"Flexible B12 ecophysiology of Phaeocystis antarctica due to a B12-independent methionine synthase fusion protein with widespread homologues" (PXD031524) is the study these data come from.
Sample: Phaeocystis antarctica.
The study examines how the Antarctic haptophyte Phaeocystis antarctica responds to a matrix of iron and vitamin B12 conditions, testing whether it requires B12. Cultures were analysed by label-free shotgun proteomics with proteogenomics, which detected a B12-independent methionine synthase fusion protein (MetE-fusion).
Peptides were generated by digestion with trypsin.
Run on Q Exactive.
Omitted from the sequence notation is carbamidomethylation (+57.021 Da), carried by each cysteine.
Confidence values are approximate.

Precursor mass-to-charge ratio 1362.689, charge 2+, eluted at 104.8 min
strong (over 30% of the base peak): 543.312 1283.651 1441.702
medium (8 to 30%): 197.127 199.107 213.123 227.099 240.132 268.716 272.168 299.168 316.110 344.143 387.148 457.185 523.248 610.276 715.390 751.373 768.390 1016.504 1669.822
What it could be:
#1 SPDGIANLVSTDLSAPAVWDATPEIGK [0.90]
Intensity explained: 70%; Bonds covered: 7 of 26; Precursor neutral mass: 2723.363 Da
Fragment matches: 199.107 (TP internal), 240.132 (APA internal), 299.168 (IAN internal), 523.248 (b6-H2O+), 543.312 (y5+), 715.390 (y7+), 751.373 (b8-NH3+), 768.390 (b8+), 1016.504 (y9+), 1283.651 (b13+), 1441.702 (b15+), 1669.822 (y16+)